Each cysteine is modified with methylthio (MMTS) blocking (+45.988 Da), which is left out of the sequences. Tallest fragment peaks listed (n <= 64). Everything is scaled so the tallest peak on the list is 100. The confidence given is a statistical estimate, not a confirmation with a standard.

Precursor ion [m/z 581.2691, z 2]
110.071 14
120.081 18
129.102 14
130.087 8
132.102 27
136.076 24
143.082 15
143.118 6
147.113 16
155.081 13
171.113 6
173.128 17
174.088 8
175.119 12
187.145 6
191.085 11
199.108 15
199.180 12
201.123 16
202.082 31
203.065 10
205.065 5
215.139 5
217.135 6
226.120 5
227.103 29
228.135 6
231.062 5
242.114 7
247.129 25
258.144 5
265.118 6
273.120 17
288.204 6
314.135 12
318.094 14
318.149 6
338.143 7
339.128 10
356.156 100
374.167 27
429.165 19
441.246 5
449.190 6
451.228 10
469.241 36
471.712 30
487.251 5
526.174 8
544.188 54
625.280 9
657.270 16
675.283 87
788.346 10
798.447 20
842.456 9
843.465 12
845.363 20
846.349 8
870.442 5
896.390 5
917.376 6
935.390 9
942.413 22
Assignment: NSATIPESDDL (99%)
Calculated mass: 1160.5197 Da | Explained intensity: 48% | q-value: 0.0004 | Residues whose order the peaks leave open: N1-S2, P6-E7, S8-D9
Fragment annotation: 132.102 (y1); 174.088 (a2); 202.082 (b2); 247.129 (y2); 273.120 (b3); 314.135 (internal PES); 318.094 (internal SDD); 356.156 (b4-H2O); 374.167 (b4); 429.165 (internal PESD); 449.190 (y4); 469.241 (b5-H2O); 487.251 (b5); 544.188 (internal PESDD); 657.270 (y6-H2O); 675.283 (y6)

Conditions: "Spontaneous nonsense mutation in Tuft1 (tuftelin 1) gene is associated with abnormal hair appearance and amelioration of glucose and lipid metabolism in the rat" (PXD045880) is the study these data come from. The sample was taken from Rattus norvegicus. Proteins were digested with trypsin. Mass spectrometer: Orbitrap Exploris 480. Fragmentation method: HCD.